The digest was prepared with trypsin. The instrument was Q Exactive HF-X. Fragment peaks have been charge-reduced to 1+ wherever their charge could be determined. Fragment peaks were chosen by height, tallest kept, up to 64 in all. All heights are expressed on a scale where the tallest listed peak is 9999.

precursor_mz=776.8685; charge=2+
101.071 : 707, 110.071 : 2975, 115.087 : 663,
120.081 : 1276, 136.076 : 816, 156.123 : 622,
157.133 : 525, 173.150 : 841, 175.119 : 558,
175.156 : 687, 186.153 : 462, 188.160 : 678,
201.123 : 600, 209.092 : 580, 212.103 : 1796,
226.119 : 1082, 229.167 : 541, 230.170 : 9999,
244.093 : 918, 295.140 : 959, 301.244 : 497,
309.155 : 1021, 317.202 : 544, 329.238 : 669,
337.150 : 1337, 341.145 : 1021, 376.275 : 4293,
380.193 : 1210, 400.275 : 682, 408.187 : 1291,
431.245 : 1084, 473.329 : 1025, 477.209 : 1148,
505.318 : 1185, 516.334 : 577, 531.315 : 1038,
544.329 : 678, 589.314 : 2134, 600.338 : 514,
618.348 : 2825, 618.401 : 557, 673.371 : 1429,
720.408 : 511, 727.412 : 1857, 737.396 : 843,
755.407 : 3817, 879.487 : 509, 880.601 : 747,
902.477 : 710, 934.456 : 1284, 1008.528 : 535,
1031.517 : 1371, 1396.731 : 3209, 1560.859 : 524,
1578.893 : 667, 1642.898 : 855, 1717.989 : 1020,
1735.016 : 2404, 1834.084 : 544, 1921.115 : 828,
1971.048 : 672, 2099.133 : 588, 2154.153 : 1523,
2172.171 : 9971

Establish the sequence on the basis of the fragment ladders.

A precursor at m/z 776.8685 with charge 2+ means a neutral mass of 1551.722 Da.

b series, read from the N-terminus, starting from a proton (1.007):
b1 329.238: +328.231 = V with the terminal +229.16
b2 400.275: +71.037 = A
b3 531.315: +131.040 = M
b4 618.348: +87.033 = S
b5 755.407: +137.059 = H
b6 902.477: +147.070 = F
b7 1031.517: +129.040 = E
Gap from the last b ion to MH+ - H2O: 503.20 = an unread stretch

From these steps alone: (tmt)-VAMSHFE[gap 503.20].

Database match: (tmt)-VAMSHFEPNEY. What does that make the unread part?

PNEY weighs 503.202, for the gap of 503.20.
Peptide mass: 1551.723 Da (calculated).

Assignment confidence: high
Ions assigned: 329.238: b1+; 400.275: b2+; 531.315: b3+; 618.348: b4+; 755.407: b5+; 902.477: b6+; 1031.517: b7+; 600.338: b4-H2O+; 737.396: b5-H2O+; 301.244: a1+; 727.412: a5+; 341.145: int(EPN); 110.071: imm(H); 120.081: imm(F); 136.076: imm(Y); 230.170: tag ion